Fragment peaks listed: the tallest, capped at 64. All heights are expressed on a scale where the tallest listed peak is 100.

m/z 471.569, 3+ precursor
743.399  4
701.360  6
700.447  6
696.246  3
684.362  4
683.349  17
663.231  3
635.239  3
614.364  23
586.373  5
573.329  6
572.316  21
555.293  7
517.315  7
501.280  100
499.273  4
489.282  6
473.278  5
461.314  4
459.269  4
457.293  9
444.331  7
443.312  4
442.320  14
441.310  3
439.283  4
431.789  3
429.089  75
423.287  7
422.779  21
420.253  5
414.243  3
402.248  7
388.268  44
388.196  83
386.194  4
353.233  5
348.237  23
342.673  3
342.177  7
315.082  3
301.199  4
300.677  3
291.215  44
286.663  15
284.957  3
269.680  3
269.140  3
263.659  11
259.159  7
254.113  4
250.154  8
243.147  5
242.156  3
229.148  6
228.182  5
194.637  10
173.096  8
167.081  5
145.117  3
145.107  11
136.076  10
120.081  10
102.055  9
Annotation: 291.22: y1 +K(itraq4) | 388.27: y2 +P | 194.64: y2++ | 388.20: b3 +(itraq4)-AGD | 501.28: b4 +L | 614.36: b5 +L | 457.29: y3-H3PO4 | 229.15: y3-H3PO4++ | 572.32: y4-H3PO4 | 286.66: y4-H3PO4++ | 701.36: y5-H3PO4 | 586.37: a5 | 102.06: immonium E
Ranked matches:
  (itraq4)-AGDLLEDS(ph)PK(itraq4) [very high, 99%]
Modified residues: an iTRAQ 4-plex tag on the N-terminus, phosphorylation on S8 and an iTRAQ 4-plex tag on K10
Chemical formula: C52[13C]6H98N13[15N]2O23P
Monoisotopic mass: 1411.6840 Da
Share of listed intensity explained: 49%
Bond coverage: 5 of 9
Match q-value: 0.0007
Observed mass: 1411.685 Da
Order not shown by the fragments: A1-D3, E6-S8

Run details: The sample was taken from Homo sapiens. Quantitative phosphoproteomics comparing a metastatic clone of the colorectal cancer cell line HCT116 with its non-metastatic parent clone. Experimental condition: strain: HCT116; material: cells; extract: IMAC phosphopeptide enrichment; itraq mix: metastatic clone (116, 117) and non-metastatic parent clone (114, 115). Cleaved with trypsin. Data were collected on LTQ Orbitrap Velos.